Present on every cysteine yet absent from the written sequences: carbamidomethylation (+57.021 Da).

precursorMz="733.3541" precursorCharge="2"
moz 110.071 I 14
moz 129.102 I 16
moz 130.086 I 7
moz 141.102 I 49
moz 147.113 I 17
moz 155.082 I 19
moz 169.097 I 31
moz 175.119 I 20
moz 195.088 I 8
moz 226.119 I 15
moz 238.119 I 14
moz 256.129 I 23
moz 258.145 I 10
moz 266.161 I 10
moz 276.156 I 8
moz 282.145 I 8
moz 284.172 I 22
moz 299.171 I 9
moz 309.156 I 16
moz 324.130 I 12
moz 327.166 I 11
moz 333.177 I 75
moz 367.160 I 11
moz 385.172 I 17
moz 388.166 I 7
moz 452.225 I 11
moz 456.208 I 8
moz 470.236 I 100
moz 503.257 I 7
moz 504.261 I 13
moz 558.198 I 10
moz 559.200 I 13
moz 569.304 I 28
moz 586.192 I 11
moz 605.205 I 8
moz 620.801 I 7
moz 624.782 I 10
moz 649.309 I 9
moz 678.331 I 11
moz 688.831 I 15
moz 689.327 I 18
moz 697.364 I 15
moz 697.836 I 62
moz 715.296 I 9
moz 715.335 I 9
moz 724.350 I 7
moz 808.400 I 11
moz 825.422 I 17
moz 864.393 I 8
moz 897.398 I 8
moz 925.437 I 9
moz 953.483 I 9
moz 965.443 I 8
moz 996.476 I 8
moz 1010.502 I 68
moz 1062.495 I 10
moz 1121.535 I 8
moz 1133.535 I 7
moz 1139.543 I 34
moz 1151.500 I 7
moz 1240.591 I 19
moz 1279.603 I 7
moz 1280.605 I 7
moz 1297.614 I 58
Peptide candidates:
* APGTEGQQQVHGEK - 0.99
Modified residues: none; Elemental formula: C60H96N20O23; Precursor mass error: -1.4 ppm; Explained intensity: 81%; Bond coverage: 13 of 13; Species: Homo sapiens; Neutral mass: 1464.694 Da
Peak identities:
110.071	H immonium
129.102	y1-H2O+
130.086	y1-NH3+
141.102	a2+
147.113	y1+
155.082	int(PG)
169.097	b2+
195.088	int(HG)
226.119	b3+
238.119	int(PGT-H2O)
256.129	int(PGT)
258.145	y2-H2O+
276.156	y2+
299.171	a4+
309.156	b4-H2O+
324.130	int(HGE)
327.166	b4+
333.177	y3+
385.172	int(PGTE)
452.225	y4-H2O+
456.208	b5+
470.236	y4+
569.304	y5+
620.801	y11++
649.309	y12++
688.831	y13-H2O++
689.327	y13-NH3++
697.364	y6+
697.836	y13++
724.350	parent-H2O++
808.400	y7-NH3+
825.422	y7+
897.398	b9+
953.483	y8+
996.476	b10+
1010.502	y9+
1121.535	y10-H2O+
1133.535	b11+
1139.543	y10+
1240.591	y11+
1279.603	y12-H2O+
1280.605	y12-H2O+ iso1
1297.614	y12+

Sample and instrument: Organism(s): Homo sapiens. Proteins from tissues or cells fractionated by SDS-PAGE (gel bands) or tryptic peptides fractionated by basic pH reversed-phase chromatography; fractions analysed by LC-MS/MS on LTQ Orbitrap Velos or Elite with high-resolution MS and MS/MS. Recorded for this sample: clinical group: histologically normal; time: adult; material: frontal cortex; extract: basic reversed-phase peptide fractionation; method: basic reversed-phase fractionation, LTQ Orbitrap Elite; fraction: 09. Protease used: trypsin. Fragmented using HCD.